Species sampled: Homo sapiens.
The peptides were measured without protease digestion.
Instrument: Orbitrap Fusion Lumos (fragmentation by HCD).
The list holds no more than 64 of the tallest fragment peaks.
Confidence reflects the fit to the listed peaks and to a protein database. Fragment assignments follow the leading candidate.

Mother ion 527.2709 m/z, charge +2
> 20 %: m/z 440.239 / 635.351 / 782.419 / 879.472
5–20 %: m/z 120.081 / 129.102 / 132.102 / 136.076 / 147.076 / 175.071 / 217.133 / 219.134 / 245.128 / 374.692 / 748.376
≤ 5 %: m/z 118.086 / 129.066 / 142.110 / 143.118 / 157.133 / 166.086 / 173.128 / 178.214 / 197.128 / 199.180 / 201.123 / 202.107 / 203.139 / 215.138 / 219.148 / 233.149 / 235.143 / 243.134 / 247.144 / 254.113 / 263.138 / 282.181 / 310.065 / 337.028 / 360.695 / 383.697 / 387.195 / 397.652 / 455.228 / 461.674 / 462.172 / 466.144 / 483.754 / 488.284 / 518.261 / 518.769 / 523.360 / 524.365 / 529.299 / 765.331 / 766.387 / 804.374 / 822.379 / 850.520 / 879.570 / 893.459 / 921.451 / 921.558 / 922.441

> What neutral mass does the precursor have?
Using (m/z − 1.00728) × 2, the mass is 1052.527 Da.

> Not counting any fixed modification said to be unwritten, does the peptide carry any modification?
Modifications to report: none.

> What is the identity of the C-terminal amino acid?
L/I (leucine or isoleucine).

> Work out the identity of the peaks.
132.10 (y(1)), 203.14 (y(2)), 488.28 (y(4)), 635.35 (y(5)), 782.42 (y(6)), 879.47 (y(7)), 440.24 (y(7)²⁺), 483.75 (y(8)²⁺), 175.07 (b(2)), 922.44 (b(8)), 254.11 (b(3)-H2O), 147.08 (a(2)), 518.26 (precursor-H2O²⁺), 217.13 (internal PF-CO), 245.13 (internal PF), 748.38 (internal PFFREA), 120.08 (imm(F))

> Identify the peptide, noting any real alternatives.
SSPFFREAL, confident

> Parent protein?
Zinc finger and BTB domain-containing protein 4 (ZBTB4, Q9P1Z0), residues 51 to 59.

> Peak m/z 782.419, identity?
m/z 782.419, ion y(6), the last 6 residues (FFREAL), charge 1+.

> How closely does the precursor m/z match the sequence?
-1.8 ppm, based on a calculated m/z of 527.2718.